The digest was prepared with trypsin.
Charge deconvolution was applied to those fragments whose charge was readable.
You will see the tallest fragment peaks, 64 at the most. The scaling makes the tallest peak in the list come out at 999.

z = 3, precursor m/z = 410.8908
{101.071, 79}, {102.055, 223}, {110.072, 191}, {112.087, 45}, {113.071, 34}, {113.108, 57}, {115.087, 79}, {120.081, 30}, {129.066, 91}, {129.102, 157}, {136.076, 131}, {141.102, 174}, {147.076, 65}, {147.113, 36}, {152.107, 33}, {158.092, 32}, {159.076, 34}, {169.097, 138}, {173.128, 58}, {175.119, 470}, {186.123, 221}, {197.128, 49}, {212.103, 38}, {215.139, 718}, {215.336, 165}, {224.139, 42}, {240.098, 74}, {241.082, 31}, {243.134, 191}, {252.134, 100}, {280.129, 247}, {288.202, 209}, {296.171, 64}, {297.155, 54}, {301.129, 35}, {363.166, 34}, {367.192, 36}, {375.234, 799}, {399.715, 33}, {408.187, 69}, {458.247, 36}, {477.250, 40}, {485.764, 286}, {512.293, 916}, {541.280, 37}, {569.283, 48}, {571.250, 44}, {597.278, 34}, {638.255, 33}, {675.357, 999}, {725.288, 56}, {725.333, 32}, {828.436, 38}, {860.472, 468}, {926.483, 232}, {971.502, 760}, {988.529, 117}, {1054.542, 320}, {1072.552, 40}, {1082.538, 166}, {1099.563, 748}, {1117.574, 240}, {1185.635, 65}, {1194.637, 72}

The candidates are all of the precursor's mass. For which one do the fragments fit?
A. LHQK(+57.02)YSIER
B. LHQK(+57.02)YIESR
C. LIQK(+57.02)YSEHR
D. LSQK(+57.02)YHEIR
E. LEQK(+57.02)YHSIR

Candidate E. Compare the matched b and y ions: 2 for A, 2 for B, 2 for C, 3 for D and 9 for E.

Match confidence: 0.90
Fragment ions: 175.119 = y1 | 288.202 = y2 | 375.234 = y3 | 512.293 = y4 | 675.357 = y5 | 860.472 = y6 | 988.529 = y7 | 1117.574 = y8 | 243.134 = b2 | 158.092 = y1-NH3 | 971.502 = y7-NH3 | 485.764 = y7-H2O++ | 1099.563 = y8-H2O | 215.139 = a2 | 301.129 = internal-YH | 101.071 = imm. Q | 102.055 = imm. E | 110.072 = imm. H | 112.087 = imm. R-NH3 | 136.076 = imm. Y